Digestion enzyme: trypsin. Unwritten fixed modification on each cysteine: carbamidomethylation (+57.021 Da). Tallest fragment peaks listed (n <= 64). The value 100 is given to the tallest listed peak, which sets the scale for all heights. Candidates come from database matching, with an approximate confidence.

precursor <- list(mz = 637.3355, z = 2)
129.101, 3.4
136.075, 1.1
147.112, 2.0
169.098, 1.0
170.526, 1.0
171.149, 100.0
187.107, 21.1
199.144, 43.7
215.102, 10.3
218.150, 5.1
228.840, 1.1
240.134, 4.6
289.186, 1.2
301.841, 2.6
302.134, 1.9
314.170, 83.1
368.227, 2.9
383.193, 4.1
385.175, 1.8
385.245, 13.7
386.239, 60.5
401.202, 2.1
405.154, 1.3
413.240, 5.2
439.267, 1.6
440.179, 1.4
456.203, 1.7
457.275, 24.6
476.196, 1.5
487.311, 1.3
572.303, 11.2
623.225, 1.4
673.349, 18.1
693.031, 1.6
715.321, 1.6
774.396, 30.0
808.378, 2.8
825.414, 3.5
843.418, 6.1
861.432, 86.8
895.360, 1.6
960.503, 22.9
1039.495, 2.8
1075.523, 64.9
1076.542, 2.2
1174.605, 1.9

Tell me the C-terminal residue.
K (lysine).

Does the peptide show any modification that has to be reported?
None.

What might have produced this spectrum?
1. VVDVSTTDAPAAK - secure

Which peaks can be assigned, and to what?
y1-H2O 129.101, y1 147.112, internal-AP 169.098, a2 171.149, internal-VS 187.107, b2 199.144, internal-VD 215.102, y2 218.150, internal-APA 240.134, y3 289.186, internal-DVS 302.134, b3 314.170, y4-H2O 368.227, a4 385.245, y4 386.239, internal-VDVS 401.202, b4 413.240, y5 457.275, y6 572.303, y7 673.349, y8 774.396, y9-H2O 843.418, y9 861.432, y10 960.503, y11 1075.523, y12 1174.605

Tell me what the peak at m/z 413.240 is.
At m/z 413.240: b4, corresponding to the first 4 residues (VVDV), charge 1+.

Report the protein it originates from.
AMP-activated protein kinase glycogen-binding domain-containing protein (SMACR_07073, A0A8S8ZLW7), residues 177 to 189.

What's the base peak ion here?
What appears at m/z 171.149 is a2, namely the first 2 residues (VV), charge 1+, minus CO.

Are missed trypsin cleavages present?
The peptide contains none.